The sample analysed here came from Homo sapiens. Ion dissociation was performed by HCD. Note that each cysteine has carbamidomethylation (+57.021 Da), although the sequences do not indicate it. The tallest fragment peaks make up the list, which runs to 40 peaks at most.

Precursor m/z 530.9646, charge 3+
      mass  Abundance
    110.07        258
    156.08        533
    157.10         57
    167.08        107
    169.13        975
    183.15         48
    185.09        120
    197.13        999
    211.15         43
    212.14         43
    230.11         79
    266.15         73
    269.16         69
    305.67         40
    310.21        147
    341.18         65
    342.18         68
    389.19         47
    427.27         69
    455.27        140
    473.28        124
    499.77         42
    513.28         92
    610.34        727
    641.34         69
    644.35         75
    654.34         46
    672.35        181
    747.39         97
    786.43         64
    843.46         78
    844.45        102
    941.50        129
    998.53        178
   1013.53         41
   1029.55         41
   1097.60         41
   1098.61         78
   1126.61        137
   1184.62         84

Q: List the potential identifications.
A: PVLPSVGPPHPPFLH
Posterior probability: 99%

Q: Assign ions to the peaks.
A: 110.07 is immonium H, 156.08 is y1, 157.10 is internal VG, 167.08 is internal PS-H2O, 169.13 is a2, 183.15 is internal LP-CO, 185.09 is internal PS, 197.13 is b2, 211.15 is internal LP, 269.16 is y2, 305.67 is y5++, 310.21 is b3, 341.18 is internal PSVG, 342.18 is internal PPF, 389.19 is internal GPPH, 455.27 is internal PPFL, 499.77 is y9++, 513.28 is y4, 610.34 is y5, 641.34 is y12++, 747.39 is y6, 844.45 is y7, 941.50 is y8, 998.53 is y9, 1097.60 is y10, 1184.62 is y11

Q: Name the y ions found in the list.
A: y1, y2, y4, y5, y6, y7, y8, y9, y10, y11 and y12.

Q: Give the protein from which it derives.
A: Coiled-coil domain-containing protein 120 (CCDC120, Q96HB5), residues 577 to 591.